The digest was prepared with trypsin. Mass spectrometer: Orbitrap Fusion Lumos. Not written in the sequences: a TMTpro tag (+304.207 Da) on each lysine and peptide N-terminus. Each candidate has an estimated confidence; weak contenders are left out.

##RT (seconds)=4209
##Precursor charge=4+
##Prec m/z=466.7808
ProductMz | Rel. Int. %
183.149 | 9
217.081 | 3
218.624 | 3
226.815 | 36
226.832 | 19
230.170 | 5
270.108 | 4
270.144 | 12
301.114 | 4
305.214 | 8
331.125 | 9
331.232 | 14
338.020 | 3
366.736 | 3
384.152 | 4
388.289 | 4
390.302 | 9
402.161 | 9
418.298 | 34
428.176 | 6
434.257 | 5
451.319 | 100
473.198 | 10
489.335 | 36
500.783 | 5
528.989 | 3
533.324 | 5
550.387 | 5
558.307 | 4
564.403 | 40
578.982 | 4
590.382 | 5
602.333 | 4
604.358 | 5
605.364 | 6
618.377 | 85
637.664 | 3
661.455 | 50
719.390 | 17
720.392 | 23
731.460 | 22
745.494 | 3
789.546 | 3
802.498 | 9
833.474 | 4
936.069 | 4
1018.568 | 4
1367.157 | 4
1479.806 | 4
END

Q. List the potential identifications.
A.
1. IAEIATDNAPIK (confidence 0.99)

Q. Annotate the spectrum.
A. 451.319 is y1+, 618.377 is b3+, 661.455 is y3+, 564.403 is y2+, 489.335 is b2+, 418.298 is b1+, 731.460 is b4+, 331.232 is y3++, 331.125 is TDN internal, 802.498 is b5+, 390.302 is a1+, 402.161 is ATDN internal, 305.214 is cleaved tag, 590.382 is a3+, 301.114 is DNA internal, 1018.568 is b7+, 217.081 is TD internal

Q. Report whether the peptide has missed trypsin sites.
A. No.

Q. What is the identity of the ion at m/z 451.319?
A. That peak, m/z 451.319, is y1+: the last residue (K), charge 1+.